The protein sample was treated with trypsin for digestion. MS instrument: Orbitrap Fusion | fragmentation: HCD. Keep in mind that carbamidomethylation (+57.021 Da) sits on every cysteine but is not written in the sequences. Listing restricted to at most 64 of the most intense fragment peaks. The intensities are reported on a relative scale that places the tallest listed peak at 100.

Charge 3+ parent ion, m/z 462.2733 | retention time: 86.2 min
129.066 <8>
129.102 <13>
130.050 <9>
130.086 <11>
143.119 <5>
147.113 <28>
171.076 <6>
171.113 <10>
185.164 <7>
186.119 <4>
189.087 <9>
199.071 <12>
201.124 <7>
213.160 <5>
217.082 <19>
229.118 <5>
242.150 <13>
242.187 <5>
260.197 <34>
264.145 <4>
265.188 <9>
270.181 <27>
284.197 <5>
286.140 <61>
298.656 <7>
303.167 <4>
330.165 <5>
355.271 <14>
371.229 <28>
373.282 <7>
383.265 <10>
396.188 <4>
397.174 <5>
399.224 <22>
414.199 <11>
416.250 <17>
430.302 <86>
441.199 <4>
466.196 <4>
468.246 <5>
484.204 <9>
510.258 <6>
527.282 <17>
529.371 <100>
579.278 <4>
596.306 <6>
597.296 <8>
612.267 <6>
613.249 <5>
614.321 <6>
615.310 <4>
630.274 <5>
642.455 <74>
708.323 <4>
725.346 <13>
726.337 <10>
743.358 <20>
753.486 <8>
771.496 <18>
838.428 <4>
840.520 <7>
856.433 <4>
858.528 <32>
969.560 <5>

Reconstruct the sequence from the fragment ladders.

Precursor neutral mass is 1383.798 Da (m/z 462.2733, charge state 3+).

Beginning at water plus a proton (19.018), read the y ions from the C-terminus:
y1 147.113: +128.095 = K
y2 260.197: +113.084 = L/I
y3 373.282: +113.085 = L/I
y4 430.302: +57.020 = G
y5 529.371: +99.069 = V
y6 642.455: +113.084 = L/I
y7 771.496: +129.041 = E
y8 858.528: +87.032 = S
Interval from the last y ion to the full peptide (MH+): 526.28 = a gap of unknown composition

The b-ion series, read from the N-terminus, with a start of 1.007 (one proton):
b2 171.113: +170.106 = tentatively A + V, or G + L/I, order unknown
b3 286.140: +115.027 = D
b4 399.224: +113.084 = L/I
b5 527.282: +128.058 = Q
b6 614.321: +87.039 = S
b7 743.358: +129.037 = E
b8 856.433: +113.075 = L/I

Together the steps give [170.106]DLQSELVGLLK, with each open stretch written as its mass. L = Leu or Ile.

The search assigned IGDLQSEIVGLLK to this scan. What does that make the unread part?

170.106: IG, 170.106 by calculation
Calculated mass 1383.797 Da; observed 1383.798 Da.

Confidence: very high
What each peak is:
m/z 129.102: y1-H2O
m/z 130.086: y1-NH3
m/z 143.119: a2
m/z 147.113: y1
m/z 171.113: b2
m/z 185.164: IV-CO internal
m/z 189.087: SE-CO internal
m/z 199.071: SE-H2O internal
m/z 201.124: DL-CO internal
m/z 213.160: IV internal
m/z 217.082: SE internal
m/z 229.118: DL internal
m/z 242.150: LQ internal
m/z 242.187: y2-H2O
m/z 260.197: y2
m/z 265.188: y5++
m/z 270.181: IVG internal
m/z 284.197: GLL internal
m/z 286.140: b3
m/z 330.165: SEI internal
m/z 355.271: y3-H2O
m/z 371.229: a4
m/z 373.282: y3
m/z 383.265: IVGL internal
m/z 399.224: b4
m/z 414.199: GDLQ internal
m/z 430.302: y4
m/z 510.258: b5-NH3
m/z 527.282: b5
m/z 529.371: y5
m/z 596.306: b6-H2O
m/z 614.321: b6
m/z 642.455: y6
m/z 725.346: b7-H2O
m/z 726.337: b7-NH3
m/z 743.358: b7
m/z 753.486: y7-H2O
m/z 771.496: y7
m/z 838.428: b8-H2O
m/z 840.520: y8-H2O
m/z 856.433: b8
m/z 858.528: y8
m/z 969.560: y9-NH3